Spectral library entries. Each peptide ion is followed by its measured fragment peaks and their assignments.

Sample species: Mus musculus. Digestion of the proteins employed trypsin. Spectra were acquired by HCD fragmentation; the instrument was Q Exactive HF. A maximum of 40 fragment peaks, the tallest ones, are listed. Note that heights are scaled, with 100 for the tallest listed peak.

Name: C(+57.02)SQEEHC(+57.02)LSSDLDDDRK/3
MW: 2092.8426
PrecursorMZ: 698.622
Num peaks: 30
157.0605 30
175.1196 47
187.1447 30
220.0754 35 a2
303.2145 30 y2
303.9583 84
316.8260 22
358.1175 35 b3-H2O
418.2421 82 y3
466.1549 38 b7²⁺
533.2689 46 y4
552.2152 26
641.2907 32
648.2947 79 y5
665.8226 33
731.3241 25
761.3771 71 y6
771.2708 28 b6
876.4026 51 y7
890.4274 72
922.3686 24
924.4050 28
931.3080 26 b7
963.4280 73 y8
967.9120 35
970.4172 38
989.4996 35
1050.4647 100 y9
1163.5468 30 y10
2067.8923 27
Probability: 99%

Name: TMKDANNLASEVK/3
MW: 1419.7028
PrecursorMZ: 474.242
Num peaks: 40
102.0556 10 Imm-E
110.0722 9
129.0663 10
129.1024 71 y1-H2O
130.0865 19 y1-NH3
136.0756 93
141.0661 10
147.1129 34 y1
157.0974 24
175.1192 31
200.1402 9
201.1236 13
205.1006 25 a2
217.0813 16
230.0770 17
233.0957 10 b2
246.1811 48 y2
270.1091 19 int. ASE-H2O
288.1189 19 int. ASE
299.1386 32
388.1795 9
405.2105 11
442.7516 32
462.2572 47 y4
521.2496 17
526.2267 12
533.2932 100 y5
543.2512 9
563.2612 16
619.3404 38
620.3293 42
633.3143 25
646.3757 11 y6
661.3009 10 b6
707.4060 17
719.3664 18
758.3141 22 b7-NH3
763.3775 10
775.3401 30 b7
782.4058 9
Probability: 99%

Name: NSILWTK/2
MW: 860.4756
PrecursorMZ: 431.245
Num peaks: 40
70.0658 23
74.0605 7 Imm-T
84.0813 11 Imm-K-NH3
86.0970 100 Imm-L/I
87.0558 33 a1
88.0399 22
102.0554 7
110.0714 10
120.0812 9
129.0660 8
129.1024 16 y1-H2O
130.0864 11 y1-NH3
136.0758 71
143.1177 16
147.1130 20 y1
156.0766 7
157.0611 15
159.0917 14 Imm-W
171.1128 7
173.1289 15 int. SI-CO
174.0877 26 a2
184.0717 7 b2-H2O
187.1443 8
201.1230 7 int. SI
202.0826 19 b2
207.1127 13
211.9458 7
248.1606 35 y2
251.1017 8
253.1184 13
270.1459 10
297.1554 8 b3-H2O
315.1669 7 b3
357.2494 9
399.7278 10
422.2582 18
434.2397 32 y3
526.3441 9
547.3245 42 y4
660.4064 8 y5
Probability: 99%